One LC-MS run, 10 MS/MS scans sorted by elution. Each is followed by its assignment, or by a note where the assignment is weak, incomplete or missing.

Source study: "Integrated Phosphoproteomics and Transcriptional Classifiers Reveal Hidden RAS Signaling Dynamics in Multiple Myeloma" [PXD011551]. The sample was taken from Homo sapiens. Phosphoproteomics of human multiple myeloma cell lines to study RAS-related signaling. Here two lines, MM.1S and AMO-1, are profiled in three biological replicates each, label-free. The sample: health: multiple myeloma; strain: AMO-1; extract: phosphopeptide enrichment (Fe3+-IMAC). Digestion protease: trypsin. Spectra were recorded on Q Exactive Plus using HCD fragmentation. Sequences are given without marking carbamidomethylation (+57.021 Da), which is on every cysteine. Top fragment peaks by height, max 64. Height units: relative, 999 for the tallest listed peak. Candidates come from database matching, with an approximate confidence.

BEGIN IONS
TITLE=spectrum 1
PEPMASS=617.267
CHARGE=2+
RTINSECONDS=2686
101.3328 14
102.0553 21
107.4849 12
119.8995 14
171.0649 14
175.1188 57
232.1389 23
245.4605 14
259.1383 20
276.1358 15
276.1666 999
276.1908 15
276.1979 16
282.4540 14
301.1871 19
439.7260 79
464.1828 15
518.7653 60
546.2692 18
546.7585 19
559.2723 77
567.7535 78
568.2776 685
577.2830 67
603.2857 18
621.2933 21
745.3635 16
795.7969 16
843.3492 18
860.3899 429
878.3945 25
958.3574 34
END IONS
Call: AGETRFT(ph)DTR
Conf.: 0.60
Next best: AGET(ph)RFTDTR (0.40)
Source protein: Elongation factor 2 (EEF2, P13639)
Peak annotations (best match): immonium E = 102.0553, y1 = 175.1188, y2-17 = 259.1383, y2 = 276.1666, y7-98(2+) = 439.7260, parent-98(2+) = 568.2776, y5-98 = 621.2933, b7-98 = 745.3635, b7 = 843.3492, b8-98 = 860.3899, b8 = 958.3574

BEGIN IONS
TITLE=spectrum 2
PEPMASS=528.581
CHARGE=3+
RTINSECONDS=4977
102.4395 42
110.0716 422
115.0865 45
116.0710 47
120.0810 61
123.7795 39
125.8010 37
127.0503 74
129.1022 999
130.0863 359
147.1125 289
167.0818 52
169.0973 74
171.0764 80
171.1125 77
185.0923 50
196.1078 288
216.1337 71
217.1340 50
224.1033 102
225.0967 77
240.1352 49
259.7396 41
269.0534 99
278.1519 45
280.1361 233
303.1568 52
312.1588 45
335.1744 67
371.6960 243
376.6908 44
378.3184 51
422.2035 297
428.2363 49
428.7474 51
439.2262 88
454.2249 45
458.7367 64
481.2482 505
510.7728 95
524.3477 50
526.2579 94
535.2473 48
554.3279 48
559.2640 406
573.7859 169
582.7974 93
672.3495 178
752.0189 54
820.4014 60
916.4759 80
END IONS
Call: TS(ph)PSKSPFLHSGMK
Conf.: 0.85
Next best: T(ph)SPSKSPFLHSGMK (0.05)
Modified residues: phosphorylation on S2
Intensity explained: 54%
Source protein: AT-rich interactive domain-containing protein 1A (ARID1A, O14497)
Order not shown by the fragments: T1-S2, P3-S6, P7-F8
Peak annotations (best match): immonium H = 110.0716, immonium F = 120.0810, y1-18 = 129.1022, y1-17 = 130.0863, y1 = 147.1125, b2-98 = 171.0764, b2 = 269.0534, y2 = 278.1519, y5(2+) = 280.1361, y3 = 335.1744, y4 = 422.2035, y8(2+) = 458.7367, y5 = 559.2640, y6 = 672.3495, y8 = 916.4759

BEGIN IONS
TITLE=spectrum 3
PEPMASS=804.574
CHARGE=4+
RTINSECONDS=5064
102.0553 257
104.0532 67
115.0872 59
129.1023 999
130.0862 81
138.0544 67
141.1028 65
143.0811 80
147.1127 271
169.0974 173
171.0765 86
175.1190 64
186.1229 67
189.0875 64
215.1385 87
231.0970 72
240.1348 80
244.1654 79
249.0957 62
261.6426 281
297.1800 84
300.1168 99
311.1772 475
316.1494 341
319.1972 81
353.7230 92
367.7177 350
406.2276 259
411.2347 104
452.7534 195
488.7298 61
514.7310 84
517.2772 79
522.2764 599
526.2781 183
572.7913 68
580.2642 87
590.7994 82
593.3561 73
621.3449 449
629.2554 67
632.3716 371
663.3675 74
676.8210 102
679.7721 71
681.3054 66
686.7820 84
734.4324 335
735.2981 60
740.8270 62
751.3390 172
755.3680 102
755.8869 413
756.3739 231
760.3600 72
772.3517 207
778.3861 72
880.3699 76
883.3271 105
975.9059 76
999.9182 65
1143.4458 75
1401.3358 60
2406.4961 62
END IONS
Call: KQQHVISTEEGDM(ox)METNS(ph)T(ph)DDEKSTAK
Conf.: 0.95
Modified residues: oxidation on M13, phosphorylation on S18 and phosphorylation on T19
Intensity explained: 62%
Source protein: Histone deacetylase complex subunit SAP130 (SAP130, Q9H0E3)
Order not shown by the fragments: K1-H4, T8-E9, G11-D12, M13-E15, T16-D20, E22-K23, T25-A26
Peak annotations: immonium E = 102.0553, immonium M = 104.0532, y1-18 = 129.1023, y1-17 = 130.0862, y1 = 147.1127, int. ST-18 = 171.0765, int. ST = 189.0875, int. TE = 231.0970, b2-17 = 240.1348, b4(2+) = 261.6426, b5(2+) = 311.1772, y3 = 319.1972, b6(2+) = 367.7177, y4 = 406.2276, b7(2+) = 411.2347, b8-18(2+) = 452.7534, y9-98(2+) = 488.7298, b9-18(2+) = 517.2772, b4 = 522.2764, b9(2+) = 526.2781, b10(2+) = 590.7994, b5 = 621.3449, y11-98(2+) = 629.2554, y6 = 663.3675, b12(2+) = 676.8210, y12-98(2+) = 679.7721, b6 = 734.4324, y7 = 778.3861, b15(2+) = 880.3699, y15-98(2+) = 883.3271, y10-98 = 1143.4458

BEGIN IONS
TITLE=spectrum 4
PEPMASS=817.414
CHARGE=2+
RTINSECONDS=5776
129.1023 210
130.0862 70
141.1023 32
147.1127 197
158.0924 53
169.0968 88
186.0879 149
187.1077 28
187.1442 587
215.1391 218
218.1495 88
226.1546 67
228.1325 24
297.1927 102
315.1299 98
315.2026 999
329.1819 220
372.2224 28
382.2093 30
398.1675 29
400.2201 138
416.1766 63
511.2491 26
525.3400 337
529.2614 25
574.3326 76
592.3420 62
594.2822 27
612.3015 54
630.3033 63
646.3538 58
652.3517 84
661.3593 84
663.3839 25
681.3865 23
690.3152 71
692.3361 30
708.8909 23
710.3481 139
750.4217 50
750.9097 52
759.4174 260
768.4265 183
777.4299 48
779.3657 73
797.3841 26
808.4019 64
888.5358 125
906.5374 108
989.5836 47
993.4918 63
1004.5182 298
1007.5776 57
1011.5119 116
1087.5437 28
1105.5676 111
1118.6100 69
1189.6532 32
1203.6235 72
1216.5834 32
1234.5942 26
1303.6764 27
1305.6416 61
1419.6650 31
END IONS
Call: TLNAETPKSS(ph)PLPAK
Conf.: 0.95
Modified residues: phosphorylation on S10
Intensity explained: 79%
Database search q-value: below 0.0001
Source protein: 7SK snRNA methylphosphate capping enzyme (MEPCE, Q7L2J0)
Order not shown by the fragments: T1-L2, P7-K8, P11-L12
Peak annotations: y1-18 = 129.1023, y1-17 = 130.0862, int. PA-28 = 141.1023, y1 = 147.1127, int. NA-28 = 158.0924, int. PA = 169.0968, int. NA = 186.0879, a2 = 187.1442, b2 = 215.1391, y2 = 218.1495, int. PK = 226.1546, int. LN = 228.1325, y3-18 = 297.1927, int. NAE = 315.1299, y3 = 315.2026, b3 = 329.1819, a4 = 372.2224, b4-18 = 382.2093, b4 = 400.2201, int. NAET = 416.1766, b5-18 = 511.2491, y5 = 525.3400, b5 = 529.2614, b6-18 = 612.3015, b6 = 630.3033, y13-98(2+) = 661.3593, y7-98 = 681.3865, y6 = 692.3361, y13(2+) = 710.3481, parent-98(2+) = 768.4265, y7 = 779.3657, parent-18(2+) = 808.4019, y9-98 = 906.5374, y9 = 1004.5182, y10-98 = 1007.5776, b10-98 = 1011.5119, y10-18 = 1087.5437, y10 = 1105.5676, y12 = 1305.6416

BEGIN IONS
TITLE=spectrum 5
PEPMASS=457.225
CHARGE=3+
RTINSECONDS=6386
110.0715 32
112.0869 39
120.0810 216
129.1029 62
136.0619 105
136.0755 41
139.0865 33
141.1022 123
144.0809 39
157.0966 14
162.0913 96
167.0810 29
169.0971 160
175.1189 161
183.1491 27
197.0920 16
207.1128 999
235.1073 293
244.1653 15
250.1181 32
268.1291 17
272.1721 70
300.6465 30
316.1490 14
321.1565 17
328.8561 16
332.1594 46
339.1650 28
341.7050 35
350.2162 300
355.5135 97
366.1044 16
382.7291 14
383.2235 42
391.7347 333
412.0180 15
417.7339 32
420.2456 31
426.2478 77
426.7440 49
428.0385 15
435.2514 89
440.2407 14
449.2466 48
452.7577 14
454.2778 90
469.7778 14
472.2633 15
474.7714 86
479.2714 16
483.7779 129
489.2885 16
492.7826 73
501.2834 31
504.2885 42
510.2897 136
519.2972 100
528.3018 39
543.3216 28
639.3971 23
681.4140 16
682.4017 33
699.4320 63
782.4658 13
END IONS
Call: SFAPST(ph)PLTGRR
Conf.: 0.95
Modified residues: phosphorylation on T6
Intensity explained: 65%
Source protein: Retinoblastoma-like protein 1 (RBL1, P28749)
Order not shown by the fragments: S1-F2, P4-T6, P7-L8, T9-R11
Peak annotations: immonium R-17 = 112.0869, immonium F = 120.0810, int. AP-28 = 141.1022, int. AP = 169.0971, y1 = 175.1189, a2 = 207.1128, b2 = 235.1073, y6-17(2+) = 341.7050, y6(2+) = 350.2162, y9(3+) = 355.5135, int. PST(ph) = 366.1044, y7-98(2+) = 391.7347, y8-98(2+) = 435.2514, y4-17 = 472.2633, y9-98(2+) = 483.7779, y4 = 489.2885, y10-98(2+) = 519.2972, y6-18 = 681.4140, y6-17 = 682.4017, y6 = 699.4320, y7-98 = 782.4658

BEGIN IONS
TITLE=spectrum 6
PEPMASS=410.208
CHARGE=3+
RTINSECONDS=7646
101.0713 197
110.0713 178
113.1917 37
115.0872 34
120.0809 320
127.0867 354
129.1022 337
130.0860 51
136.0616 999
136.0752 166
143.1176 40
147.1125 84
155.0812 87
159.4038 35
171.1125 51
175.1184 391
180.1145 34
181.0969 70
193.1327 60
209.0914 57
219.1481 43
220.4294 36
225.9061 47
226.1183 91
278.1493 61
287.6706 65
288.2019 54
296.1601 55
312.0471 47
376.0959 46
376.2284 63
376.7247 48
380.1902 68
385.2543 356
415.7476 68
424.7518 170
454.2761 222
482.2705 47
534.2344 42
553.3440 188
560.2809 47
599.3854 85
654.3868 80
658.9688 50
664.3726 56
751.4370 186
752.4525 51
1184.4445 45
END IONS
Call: GPQPPTVS(ph)PIR
Conf.: 0.99
Modified residues: phosphorylation on S8
Intensity explained: 44%
Source protein: 28S rRNA (cytosine(4447)-C(5))-methyltransferase (NOP2, P46087)
Order not shown by the fragments: G1-P2, Q3-P4, P5-S8
Peak annotations: immonium Q = 101.0713, a2 = 127.0867, b2 = 155.0812, y1 = 175.1184, y3(2+) = 193.1327, int. PPT-18 = 278.1493, y2 = 288.2019, int. PPT = 296.1601, y7-98(2+) = 376.2284, b4 = 380.1902, y3 = 385.2543, y8-98(2+) = 424.7518, y4-98 = 454.2761, y5-98 = 553.3440, b6-18 = 560.2809, y6-98 = 654.3868, y7-98 = 751.4370

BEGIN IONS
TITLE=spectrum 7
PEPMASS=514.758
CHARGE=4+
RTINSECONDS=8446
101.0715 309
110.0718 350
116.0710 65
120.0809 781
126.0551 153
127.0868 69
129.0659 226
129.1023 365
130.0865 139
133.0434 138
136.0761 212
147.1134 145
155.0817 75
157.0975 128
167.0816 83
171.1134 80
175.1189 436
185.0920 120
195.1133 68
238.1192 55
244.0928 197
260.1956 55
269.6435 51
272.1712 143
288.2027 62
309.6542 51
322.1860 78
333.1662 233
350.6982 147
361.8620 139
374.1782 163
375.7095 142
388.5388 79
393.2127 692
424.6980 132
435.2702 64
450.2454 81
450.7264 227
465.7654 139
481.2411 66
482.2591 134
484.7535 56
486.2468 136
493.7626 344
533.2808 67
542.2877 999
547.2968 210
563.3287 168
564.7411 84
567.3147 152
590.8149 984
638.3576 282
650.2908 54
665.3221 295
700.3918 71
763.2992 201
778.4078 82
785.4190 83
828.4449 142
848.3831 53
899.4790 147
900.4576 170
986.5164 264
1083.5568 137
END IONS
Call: TPKDS(ph)PGIPPSAGAHQLFR
Conf.: 0.80
Next best: T(ph)PKDSPGIPPSAGAHQLFR (0.15)
Source protein: Ribosomal protein S6 kinase alpha-1 (RPS6KA1, Q15418)
Peak annotations (best match): immonium Q = 101.0715, immonium H = 110.0718, immonium F = 120.0809, int. PG-28 = 127.0868, int. AG = 129.0659, int. PG = 155.0817, int. PS-28 = 157.0975, int. PS-18 = 167.0816, a2 = 171.1134, y1 = 175.1189, int. PS = 185.0920, int. PP = 195.1133, y2 = 322.1860, b7-98(2+) = 333.1662, y5(2+) = 350.6982, y10(3+) = 361.8620, y3 = 435.2702, y8(2+) = 450.2454, int. PPSAGA = 481.2411, y9-18(2+) = 484.7535, y9(2+) = 493.7626, y10-18(2+) = 533.2808, y10(2+) = 542.2877, y4 = 563.3287, y11(2+) = 590.8149, y12-18(2+) = 638.3576, b7-98 = 665.3221, y5 = 700.3918, b7 = 763.2992, b8-98 = 778.4078, y7 = 828.4449, y8 = 899.4790, y9 = 986.5164, y10 = 1083.5568

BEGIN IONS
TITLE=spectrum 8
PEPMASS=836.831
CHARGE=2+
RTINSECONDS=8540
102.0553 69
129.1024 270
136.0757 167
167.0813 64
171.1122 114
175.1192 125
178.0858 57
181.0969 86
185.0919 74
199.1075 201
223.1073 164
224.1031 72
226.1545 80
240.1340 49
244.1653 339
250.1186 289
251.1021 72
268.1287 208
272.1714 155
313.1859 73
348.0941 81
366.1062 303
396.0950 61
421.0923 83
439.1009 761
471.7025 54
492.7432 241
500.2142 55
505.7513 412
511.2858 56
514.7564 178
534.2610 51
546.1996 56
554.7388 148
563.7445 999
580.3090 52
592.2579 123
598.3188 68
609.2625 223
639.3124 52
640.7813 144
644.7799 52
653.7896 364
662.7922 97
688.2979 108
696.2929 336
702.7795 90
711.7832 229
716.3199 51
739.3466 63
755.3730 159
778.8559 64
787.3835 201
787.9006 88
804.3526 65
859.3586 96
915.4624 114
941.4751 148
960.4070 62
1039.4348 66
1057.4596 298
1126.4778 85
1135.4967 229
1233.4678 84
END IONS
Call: YSPTS(ph)PTYSPTS(ph)PK
Conf.: 0.95
Modified residues: phosphorylation on S5 and phosphorylation on S12
Intensity explained: 43%
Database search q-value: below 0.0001
Source protein: DNA-directed RNA polymerase II subunit RPB1 (POLR2A, P24928)
Order not shown by the fragments: Y1-S2, P3-S5, P10-S12, P13-K14
Peak annotations: y1-18 = 129.1024, immonium Y = 136.0757, a2 = 223.1073, y2-18 = 226.1545, y2 = 244.1653, b2 = 251.1021, y3-98 = 313.1859, int. PTS(ph)-18 = 348.0941, int. PTS(ph) = 366.1062, y8-18(2+) = 471.7025, y5-98 = 511.2858, y10-98(2+) = 563.7445, y6-98 = 598.3188, y5 = 609.2625, y12-98(2+) = 662.7922, y6 = 696.2929, y12-18(2+) = 702.7795, y12(2+) = 711.7832, b7-98 = 716.3199, y7 = 859.3586, y8 = 960.4070, y9 = 1057.4596, y10-98 = 1126.4778

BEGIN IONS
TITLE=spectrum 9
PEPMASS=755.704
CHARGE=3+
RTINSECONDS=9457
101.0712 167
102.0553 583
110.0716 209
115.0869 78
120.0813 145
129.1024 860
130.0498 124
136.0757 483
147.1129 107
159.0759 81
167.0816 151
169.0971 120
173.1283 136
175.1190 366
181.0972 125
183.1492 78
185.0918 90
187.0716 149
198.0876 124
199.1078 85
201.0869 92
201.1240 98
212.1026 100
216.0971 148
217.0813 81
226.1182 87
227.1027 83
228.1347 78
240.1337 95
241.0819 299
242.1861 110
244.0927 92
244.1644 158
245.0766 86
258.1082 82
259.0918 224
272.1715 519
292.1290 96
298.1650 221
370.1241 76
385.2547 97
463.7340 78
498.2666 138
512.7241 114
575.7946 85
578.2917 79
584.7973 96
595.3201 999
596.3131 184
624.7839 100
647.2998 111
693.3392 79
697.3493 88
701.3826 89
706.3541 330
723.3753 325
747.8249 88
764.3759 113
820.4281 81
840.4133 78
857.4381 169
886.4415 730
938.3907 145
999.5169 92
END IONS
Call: IKAS(ph)QSAGDINTIYQPPEPR
Conf.: 0.45
Next best: IKASQS(ph)AGDINTIYQPPEPR (0.40)
Source protein: Mitogen-activated protein kinase kinase kinase 3 (MAP3K3, Q99759)
Peak annotations (best match): immonium Q = 101.0712, immonium E = 102.0553, immonium Y = 136.0757, int. SA = 159.0759, y1 = 175.1190, int. QS-18 = 198.0876, int. PE-28 = 199.1078, int. QS = 216.0971, int. QP = 226.1182, int. PE = 227.1027, int. IN = 228.1347, b2 = 242.1861, int. AGD = 244.0927, y2 = 272.1715, int. YQ = 292.1290, y5(2+) = 298.1650, y4 = 498.2666, y5-17 = 578.2917, b12-98(2+) = 584.7973, y5 = 595.3201, b12-18(2+) = 624.7839, y6-17 = 706.3541, y6 = 723.3753, b9-98 = 840.4133, y7 = 886.4415, b9 = 938.3907, y8 = 999.5169

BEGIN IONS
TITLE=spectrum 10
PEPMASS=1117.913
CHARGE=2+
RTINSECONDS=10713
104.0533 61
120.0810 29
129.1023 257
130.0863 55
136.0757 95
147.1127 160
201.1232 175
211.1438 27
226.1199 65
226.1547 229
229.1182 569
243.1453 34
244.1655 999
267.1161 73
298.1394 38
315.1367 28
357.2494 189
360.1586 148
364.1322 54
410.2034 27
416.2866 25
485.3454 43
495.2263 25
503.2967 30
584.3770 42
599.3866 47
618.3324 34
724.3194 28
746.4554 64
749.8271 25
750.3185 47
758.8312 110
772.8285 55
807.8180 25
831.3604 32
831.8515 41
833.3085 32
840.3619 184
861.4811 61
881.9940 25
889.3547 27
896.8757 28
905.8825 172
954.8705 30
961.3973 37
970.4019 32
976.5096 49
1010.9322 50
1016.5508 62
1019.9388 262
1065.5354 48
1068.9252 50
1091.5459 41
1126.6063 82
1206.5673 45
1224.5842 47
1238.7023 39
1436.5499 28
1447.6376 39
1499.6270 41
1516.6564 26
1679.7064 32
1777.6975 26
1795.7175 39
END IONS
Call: VEMYS(ph)GS(ph)DDDDDFNKLPK
Conf.: 0.98
Modified residues: phosphorylation on S5 and phosphorylation on S7
Intensity explained: 65%
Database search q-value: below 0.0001
Source protein: Eukaryotic translation initiation factor 5B (EIF5B, O60841)
Order not shown by the fragments: V1-E2, Y4-D8
Peak annotations: immonium M = 104.0533, immonium F = 120.0810, y1-18 = 129.1023, y1-17 = 130.0863, immonium Y = 136.0757, y1 = 147.1127, a2 = 201.1232, int. LP = 211.1438, y2-18 = 226.1547, b2 = 229.1182, int. NK = 243.1453, y2 = 244.1655, y3 = 357.2494, b3 = 360.1586, y4 = 485.3454, int. FNKL = 503.2967, y5 = 599.3866, y13-98(2+) = 724.3194, y6 = 746.4554, y14-98(2+) = 807.8180, y7 = 861.4811, y15-98(2+) = 889.3547, y16-98(2+) = 954.8705, y8 = 976.5096, parent-98(2+) = 1068.9252, y9 = 1091.5459, y10 = 1206.5673, y13-98 = 1447.6376, y15-98 = 1777.6975